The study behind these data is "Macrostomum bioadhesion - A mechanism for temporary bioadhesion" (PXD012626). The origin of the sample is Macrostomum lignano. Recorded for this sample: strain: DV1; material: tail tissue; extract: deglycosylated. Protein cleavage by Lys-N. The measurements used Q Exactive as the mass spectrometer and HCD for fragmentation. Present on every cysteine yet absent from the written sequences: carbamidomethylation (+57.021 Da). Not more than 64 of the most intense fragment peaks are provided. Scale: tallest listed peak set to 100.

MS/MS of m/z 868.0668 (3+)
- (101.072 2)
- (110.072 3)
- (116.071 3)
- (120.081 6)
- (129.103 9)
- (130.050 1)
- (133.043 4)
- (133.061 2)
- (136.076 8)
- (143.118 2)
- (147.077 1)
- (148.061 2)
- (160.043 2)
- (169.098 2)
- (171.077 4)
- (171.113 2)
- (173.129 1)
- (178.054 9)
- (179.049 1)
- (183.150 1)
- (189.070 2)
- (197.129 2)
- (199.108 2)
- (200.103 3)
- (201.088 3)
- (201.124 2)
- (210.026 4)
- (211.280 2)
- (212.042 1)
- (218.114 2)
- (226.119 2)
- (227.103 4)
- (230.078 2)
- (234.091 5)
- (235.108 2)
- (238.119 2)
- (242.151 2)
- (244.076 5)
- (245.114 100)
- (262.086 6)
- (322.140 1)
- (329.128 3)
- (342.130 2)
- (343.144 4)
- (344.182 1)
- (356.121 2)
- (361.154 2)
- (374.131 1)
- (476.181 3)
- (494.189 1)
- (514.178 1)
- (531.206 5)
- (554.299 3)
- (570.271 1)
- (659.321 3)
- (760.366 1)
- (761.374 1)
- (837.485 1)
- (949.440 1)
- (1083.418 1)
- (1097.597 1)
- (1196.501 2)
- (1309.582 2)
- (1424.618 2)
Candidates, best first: {"CTVDGSNPHDIIDKVNDGSYAVPE": 0.90}
Modified residues: only the fixed ones | Molecular formula: C109H168N30O42S | Theoretical neutral mass: 2601.1653 Da | Error: +5.1 ppm | Backbone bonds with an ion: 10 of 23 | Order not shown by the fragments: C1-T2, G5-D10, K14-A21
Identified fragments:
- (101.072 2) <unknown>
- (110.072 3) <imm(H)>
- (116.071 3) <unknown>
- (120.081 6) <unknown>
- (129.103 9) <unknown>
- (130.050 1) <y1-H2O>
- (133.043 4) <a1>
- (133.061 2) <unknown>
- (136.076 8) <imm(Y)>
- (143.118 2) <internal AV-CO>
- (147.077 1) <unknown>
- (148.061 2) <y1>
- (160.043 2) <unknown>
- (169.098 2) <unknown>
- (171.077 4) <unknown>
- (171.113 2) <internal AV>
- (173.129 1) <internal TV-CO>
- (178.054 9) <unknown>
- (179.049 1) <unknown>
- (183.150 1) <unknown>
- (189.070 2) <unknown>
- (197.129 2) <internal VP>
- (199.108 2) <unknown>
- (200.103 3) <unknown>
- (201.088 3) <unknown>
- (201.124 2) <internal TV>
- (210.026 4) <unknown>
- (211.280 2) <unknown>
- (212.042 1) <unknown>
- (218.114 2) <unknown>
- (226.119 2) <unknown>
- (227.103 4) <y2-H2O>
- (230.078 2) <internal ND>
- (234.091 5) <a2>
- (235.108 2) <internal YA>
- (238.119 2) <unknown>
- (242.151 2) <unknown>
- (244.076 5) <b2-H2O>
- (245.114 100) <y2>
- (262.086 6) <b2>
- (322.140 1) <internal SYA>
- (329.128 3) <unknown>
- (342.130 2) <unknown>
- (343.144 4) <b3-H2O>
- (344.182 1) <y3>
- (356.121 2) <unknown>
- (361.154 2) <b3>
- (374.131 1) <internal DGSN>
- (476.181 3) <b4>
- (494.189 1) <unknown>
- (514.178 1) <unknown>
- (531.206 5) <unknown>
- (554.299 3) <unknown>
- (570.271 1) <unknown>
- (659.321 3) <unknown>
- (760.366 1) <unknown>
- (761.374 1) <unknown>
- (837.485 1) <unknown>
- (949.440 1) <unknown>
- (1083.418 1) <b10>
- (1097.597 1) <unknown>
- (1196.501 2) <b11>
- (1309.582 2) <b12>
- (1424.618 2) <b13>